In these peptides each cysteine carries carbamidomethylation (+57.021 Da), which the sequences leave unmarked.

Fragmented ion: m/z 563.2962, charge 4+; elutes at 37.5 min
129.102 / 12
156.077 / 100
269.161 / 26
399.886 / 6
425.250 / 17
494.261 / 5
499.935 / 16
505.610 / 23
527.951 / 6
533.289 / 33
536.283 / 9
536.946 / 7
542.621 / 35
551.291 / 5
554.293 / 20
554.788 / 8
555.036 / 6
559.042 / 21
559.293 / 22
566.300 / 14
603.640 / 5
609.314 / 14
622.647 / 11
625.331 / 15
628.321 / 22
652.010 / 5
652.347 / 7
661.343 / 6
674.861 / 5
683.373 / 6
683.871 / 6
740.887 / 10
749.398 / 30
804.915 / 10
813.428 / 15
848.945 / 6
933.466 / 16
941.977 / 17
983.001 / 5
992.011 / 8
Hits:
1) DKQRRERVEVSNQAEGVLH 99%
Chemical formula: C92H156N34O32
Monoisotopic mass: 2249.1625 Da
Mass error: -3.0 ppm
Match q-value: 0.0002
Protein match: Heat shock 70 kDa protein cognate 5 (LOC113505692, A0A7E5WTY1)
Species: Trichoplusia ni
Observed mass: 2249.156 Da
Labelled peaks:
- 156.077: y1
- 542.621: b13+++
- 749.398: b12++
- 269.161: y2
- 559.293: p-NH3++++ 13C
- 628.321: b16+++
- 559.042: p-NH3++++
- 554.293: y5
- 425.250: y4
- 941.977: b16++
- 933.466: b16-NH3++
- 499.935: b12+++
- 625.331: y6
- 813.428: b6
- 566.300: b14+++
- 609.314: b15+++
- 740.887: b12-NH3++
- 804.915: b13-NH3++
- 536.283: y5-H2O
- 683.871: b11-H2O++ 13C
- 399.886: b9+++
- 683.373: b11-H2O++
- 848.945: b14++
- 661.343: b17+++
- 983.001: b17-NH3++

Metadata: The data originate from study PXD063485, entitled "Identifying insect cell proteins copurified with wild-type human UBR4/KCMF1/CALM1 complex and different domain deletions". Material from Trichoplusia ni was analysed. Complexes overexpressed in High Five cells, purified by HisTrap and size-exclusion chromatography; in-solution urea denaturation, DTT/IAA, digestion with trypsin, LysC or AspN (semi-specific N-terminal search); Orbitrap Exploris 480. The digestion used Asp-N. The instrument was Orbitrap Exploris 480, and the fragmentation method was HCD.